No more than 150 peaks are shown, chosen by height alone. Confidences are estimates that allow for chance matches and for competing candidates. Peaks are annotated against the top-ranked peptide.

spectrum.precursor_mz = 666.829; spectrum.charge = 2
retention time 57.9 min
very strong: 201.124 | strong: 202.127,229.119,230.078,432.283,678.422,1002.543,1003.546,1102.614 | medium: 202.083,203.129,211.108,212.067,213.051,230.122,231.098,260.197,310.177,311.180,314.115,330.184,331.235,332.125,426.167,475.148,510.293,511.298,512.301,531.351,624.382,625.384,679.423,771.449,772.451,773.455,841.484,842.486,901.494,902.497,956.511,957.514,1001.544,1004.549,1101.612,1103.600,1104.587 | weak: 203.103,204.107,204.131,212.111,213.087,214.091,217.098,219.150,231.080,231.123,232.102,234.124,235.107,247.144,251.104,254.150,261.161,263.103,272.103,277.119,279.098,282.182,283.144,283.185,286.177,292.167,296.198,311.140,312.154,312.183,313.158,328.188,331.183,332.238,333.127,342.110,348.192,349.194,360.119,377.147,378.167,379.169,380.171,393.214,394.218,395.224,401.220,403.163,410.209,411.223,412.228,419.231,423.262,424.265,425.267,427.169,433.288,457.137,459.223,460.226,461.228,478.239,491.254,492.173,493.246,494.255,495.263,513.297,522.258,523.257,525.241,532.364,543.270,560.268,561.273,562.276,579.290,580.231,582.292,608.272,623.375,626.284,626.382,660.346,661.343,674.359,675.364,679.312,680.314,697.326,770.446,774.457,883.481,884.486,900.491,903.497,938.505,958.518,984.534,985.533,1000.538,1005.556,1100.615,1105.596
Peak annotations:
202.083	a2
212.067	b2-18
213.051	b2-17
230.078	b2
231.080	b2+i
260.197	y2
286.177	int. TAL
330.184	int. FVT-18
331.183	int. FVT-18+i
331.235	y3
332.238	y3+i
348.192	int. FVT
349.194	int. FVT+i
360.119	b3-17
377.147	b3
410.209	int. YFV
419.231	int. FVTA
426.167	int. FDY
427.169	int. FDY+i
432.283	y4
433.288	y4+i
475.148	b4-17
492.173	b4
531.351	y5
678.422	y6
679.423	y6+i
841.484	y7
842.486	y7+i
938.505	y8-18
956.511	y8
957.514	y8+i
958.518	y8+2i
Assignment: DNFDYFVTALK, probability 99%
PTMs: none; Monoisotopic mass: 1331.6398 Da; Precursor neutral mass: 1331.643 Da; Stretches of unproven order: D1-N2, L10-K11

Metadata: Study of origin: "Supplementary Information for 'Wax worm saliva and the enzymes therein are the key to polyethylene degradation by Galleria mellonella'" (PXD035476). The sample analysed here came from Galleria mellonella. The sample: material: saliva; time: larva; medium: beeswax. Protease used: trypsin. Acquisition instrument: Q Exactive HF.